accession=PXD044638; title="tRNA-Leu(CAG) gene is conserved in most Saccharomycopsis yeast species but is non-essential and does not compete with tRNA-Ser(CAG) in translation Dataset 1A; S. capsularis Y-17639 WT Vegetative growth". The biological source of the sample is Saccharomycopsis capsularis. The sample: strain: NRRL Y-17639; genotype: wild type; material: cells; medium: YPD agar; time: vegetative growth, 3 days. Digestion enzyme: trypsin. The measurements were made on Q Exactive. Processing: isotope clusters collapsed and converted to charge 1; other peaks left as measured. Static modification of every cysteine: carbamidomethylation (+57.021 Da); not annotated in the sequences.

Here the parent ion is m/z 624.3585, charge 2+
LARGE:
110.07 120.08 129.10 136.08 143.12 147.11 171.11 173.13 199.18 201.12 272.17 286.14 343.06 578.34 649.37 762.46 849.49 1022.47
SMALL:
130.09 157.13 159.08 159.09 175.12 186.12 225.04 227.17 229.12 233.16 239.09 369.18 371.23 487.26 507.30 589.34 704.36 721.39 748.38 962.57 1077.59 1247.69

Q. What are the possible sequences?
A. VADISLAAFGRK (99%)

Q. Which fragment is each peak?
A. {"147.11": "y1+", "507.30": "y4+", "578.34": "y5+", "649.37": "y6+", "762.46": "y7+", "849.49": "y8+", "962.57": "y9+", "1077.59": "y10+", "171.11": "b2+", "286.14": "b3+", "129.10": "y1-H2O+", "130.09": "y1-NH3+", "143.12": "a2+", "173.13": "IS-CO internal", "201.12": "IS internal", "229.12": "DI internal", "120.08": "immonium F"}

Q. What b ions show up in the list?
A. b2 and b3.

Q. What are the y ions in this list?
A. y1, y4, y5, y6, y7, y8, y9 and y10.

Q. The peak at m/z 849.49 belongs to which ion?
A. The ion y8+ accounts for m/z 849.49: the last 8 residues (SLAAFGRK), charge 1+.